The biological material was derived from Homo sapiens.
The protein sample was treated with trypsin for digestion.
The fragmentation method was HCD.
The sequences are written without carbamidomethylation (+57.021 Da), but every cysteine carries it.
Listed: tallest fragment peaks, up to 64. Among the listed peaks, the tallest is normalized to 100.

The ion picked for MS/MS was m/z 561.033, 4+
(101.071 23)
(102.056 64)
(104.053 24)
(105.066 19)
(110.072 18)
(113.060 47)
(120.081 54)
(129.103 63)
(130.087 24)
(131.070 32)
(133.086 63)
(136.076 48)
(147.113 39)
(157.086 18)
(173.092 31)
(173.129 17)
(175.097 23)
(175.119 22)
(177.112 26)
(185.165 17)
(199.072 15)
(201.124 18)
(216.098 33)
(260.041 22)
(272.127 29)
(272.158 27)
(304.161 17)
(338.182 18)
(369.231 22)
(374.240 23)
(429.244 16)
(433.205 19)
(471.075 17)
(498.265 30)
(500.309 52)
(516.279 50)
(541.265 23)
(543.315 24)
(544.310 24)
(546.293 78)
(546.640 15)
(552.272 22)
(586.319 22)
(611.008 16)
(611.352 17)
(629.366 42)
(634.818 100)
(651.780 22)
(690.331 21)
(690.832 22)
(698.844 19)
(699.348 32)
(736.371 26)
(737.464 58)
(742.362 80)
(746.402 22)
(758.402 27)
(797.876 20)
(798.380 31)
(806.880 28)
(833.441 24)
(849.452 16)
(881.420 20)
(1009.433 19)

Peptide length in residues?
19 residues long.

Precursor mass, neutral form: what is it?
First m/z − 1.00728, then × 4: 2240.103 Da.

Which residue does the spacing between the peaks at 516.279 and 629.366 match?
The spacing comes out at 113.087. That corresponds to leucine or isoleucine (L/I), residue mass 113.084.

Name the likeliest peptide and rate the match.
KAQTSLESQFTDRYPDNLK [0.99]

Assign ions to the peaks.
* 101.07 = imm Q
* 102.06 = imm E
* 120.08 = imm F
* 129.10 = y1-H2O
* 130.09 = y1-NH3
* 136.08 = imm Y
* 147.11 = y1
* 374.24 = y3
* 429.24 = b4
* 498.27 = b5-H2O
* 516.28 = b5
* 552.27 = b10-NH3²⁺
* 586.32 = y5
* 611.35 = b6-H2O
* 629.37 = b6
* 634.82 = y10²⁺
* 690.33 = y11-NH3²⁺
* 690.83 = y11-NH3²⁺+i
* 698.84 = y11²⁺
* 699.35 = y11²⁺+i
* 742.36 = y12²⁺
* 758.40 = b7
* 797.88 = y13-H2O²⁺
* 798.38 = y13-NH3²⁺
* 806.88 = y13²⁺

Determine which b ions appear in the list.
b4, b5, b6 and b7.